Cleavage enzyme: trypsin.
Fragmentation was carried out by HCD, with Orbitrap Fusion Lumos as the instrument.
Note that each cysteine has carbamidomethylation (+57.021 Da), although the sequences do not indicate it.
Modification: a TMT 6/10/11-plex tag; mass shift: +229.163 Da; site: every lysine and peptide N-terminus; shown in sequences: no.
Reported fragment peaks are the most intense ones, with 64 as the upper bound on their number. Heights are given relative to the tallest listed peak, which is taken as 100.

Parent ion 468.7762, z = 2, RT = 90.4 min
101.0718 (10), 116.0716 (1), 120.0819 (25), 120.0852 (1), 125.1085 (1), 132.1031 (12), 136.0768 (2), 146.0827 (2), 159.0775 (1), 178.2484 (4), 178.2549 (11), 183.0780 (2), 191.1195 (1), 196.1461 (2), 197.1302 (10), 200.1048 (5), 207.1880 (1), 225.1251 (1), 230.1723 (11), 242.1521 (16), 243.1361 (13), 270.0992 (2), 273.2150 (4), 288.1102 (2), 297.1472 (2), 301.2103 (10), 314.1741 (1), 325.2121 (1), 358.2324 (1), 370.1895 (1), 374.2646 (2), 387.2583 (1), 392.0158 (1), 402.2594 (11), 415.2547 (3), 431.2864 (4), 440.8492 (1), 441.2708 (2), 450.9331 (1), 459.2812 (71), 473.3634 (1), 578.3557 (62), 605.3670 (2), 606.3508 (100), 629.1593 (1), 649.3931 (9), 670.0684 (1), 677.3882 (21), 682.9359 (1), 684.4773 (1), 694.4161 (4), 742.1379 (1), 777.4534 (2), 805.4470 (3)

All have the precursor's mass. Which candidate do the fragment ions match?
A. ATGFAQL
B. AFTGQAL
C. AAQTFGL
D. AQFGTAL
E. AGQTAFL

Answer: A
Matched b and y ions stand at 7 for A, 4 for B, 3 for C, 3 for D and 4 for E.

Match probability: 99%
Peak annotations:
101.07 → immonium Q
120.08 → immonium F
132.10 → y1
159.08 → internal-TG
200.10 → internal-AQ
230.17 → whole tag
242.15 → y2-H2O
243.14 → y2-NH3
273.22 → a1
301.21 → b1
314.17 → y3-NH3
374.26 → a2
402.26 → b2
431.29 → a3
441.27 → b3-H2O
459.28 → b3
578.36 → a4
606.35 → b4
649.39 → a5
677.39 → b5
777.45 → a6
805.45 → b6